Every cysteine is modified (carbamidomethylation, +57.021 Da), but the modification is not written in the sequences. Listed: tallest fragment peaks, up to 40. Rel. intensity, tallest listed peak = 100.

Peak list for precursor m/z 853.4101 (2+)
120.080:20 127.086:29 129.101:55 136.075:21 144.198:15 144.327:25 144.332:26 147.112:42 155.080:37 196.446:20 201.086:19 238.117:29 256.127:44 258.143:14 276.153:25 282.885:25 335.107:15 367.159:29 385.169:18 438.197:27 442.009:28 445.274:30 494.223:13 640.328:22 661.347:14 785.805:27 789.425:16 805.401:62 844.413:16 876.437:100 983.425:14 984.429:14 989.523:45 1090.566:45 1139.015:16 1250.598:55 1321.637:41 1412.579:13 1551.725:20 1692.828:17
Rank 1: GPTEACTIAGSSEGQLK
Certainty: near certain
Monoisotopic mass: 1704.7989 Da; Intensity explained: 65%; From protein: Zinc finger protein 280D (znf280d, A0A671YKM1); Location: 771-787; Species: Sparus aurata; Residues the ladder does not order: G1-P2, G10-S11, S12-E13, G14-L16
Assignments: a2 (127.086); y1-H2O (129.101); y1 (147.112); b2 (155.080); int. EA (201.086); b3-H2O (238.117); b3 (256.127); b4-H2O (367.159); b4 (385.169); b5-H2O (438.197); y4 (445.274); y6 (661.347); y8 (805.401); y9 (876.437); y10 (989.523); y11 (1090.566); y12 (1250.598); y13 (1321.637); y15 (1551.725)

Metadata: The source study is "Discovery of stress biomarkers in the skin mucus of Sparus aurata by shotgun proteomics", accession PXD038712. Species of origin: Sparus aurata. Conditions of this sample: material: skin mucus; treatment: repeated net-handling. For digestion, trypsin was used. MS used: Q Exactive.